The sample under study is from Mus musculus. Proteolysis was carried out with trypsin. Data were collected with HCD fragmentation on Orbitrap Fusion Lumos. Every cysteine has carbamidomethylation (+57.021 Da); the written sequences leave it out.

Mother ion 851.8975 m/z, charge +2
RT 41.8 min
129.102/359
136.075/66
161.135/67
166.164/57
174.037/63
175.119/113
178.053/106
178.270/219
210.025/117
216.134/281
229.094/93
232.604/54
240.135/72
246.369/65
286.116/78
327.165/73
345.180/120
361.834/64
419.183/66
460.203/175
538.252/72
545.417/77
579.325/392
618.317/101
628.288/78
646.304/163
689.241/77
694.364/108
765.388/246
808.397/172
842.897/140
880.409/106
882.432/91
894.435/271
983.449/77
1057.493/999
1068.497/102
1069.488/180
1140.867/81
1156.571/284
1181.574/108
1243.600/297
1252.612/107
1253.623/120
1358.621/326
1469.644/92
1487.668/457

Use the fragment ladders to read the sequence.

Since the precursor at m/z 851.8975 has charge 2+, its neutral mass is 1701.780 Da.

Take water plus a proton (19.018) as the start and read the y series from the C-terminus:
y1 175.119: +156.101 = R
y? 579.325: +404.206 = a gap that this step does not resolve
y? 694.364: +115.039 = D
y? 765.388: +71.024 = A
y? 894.435: +129.047 = E
y? 1057.493: +163.058 = Y
y? 1156.571: +99.078 = V
y? 1243.600: +87.029 = S
y? 1358.621: +115.021 = D
y? 1487.668: +129.047 = E
Gap between the last y ion and the whole peptide (MH+): 215.12 = a gap consistent with K + S

b ladder (N-terminus first), start = proton (1.007):
b2 216.134: +215.127 = a gap consistent with K + S
b3 345.180: +129.046 = E
b4 460.203: +115.023 = D
b6 646.304: +186.101 = a gap consistent with S + V

Putting the steps together: <gap 215.127>EDSVYEAD<gap 404.206>R. This is not a full sequence.

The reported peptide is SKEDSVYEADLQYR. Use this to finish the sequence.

215.127 Da is SK, whose residues add up to 215.127.
404.206 Da is LQY, whose residues add up to 404.206.
The whole peptide comes to 1701.785 Da, against 1701.780 measured.

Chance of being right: 0.99
Peaks accounted for: 175.119 [y1] | 579.325 [y4] | 694.364 [y5] | 765.388 [y6] | 894.435 [y7] | 1057.493 [y8] | 1156.571 [y9] | 1243.600 [y10] | 1358.621 [y11] | 1487.668 [y12] | 808.397 [y13(2+)] | 216.134 [b2] | 345.180 [b3] | 460.203 [b4] | 646.304 [b6] | 1469.644 [y12-H2O] | 327.165 [b3-H2O] | 628.288 [b6-H2O] | 842.897 [prec-H2O(2+)] | 136.075 [imm. Y]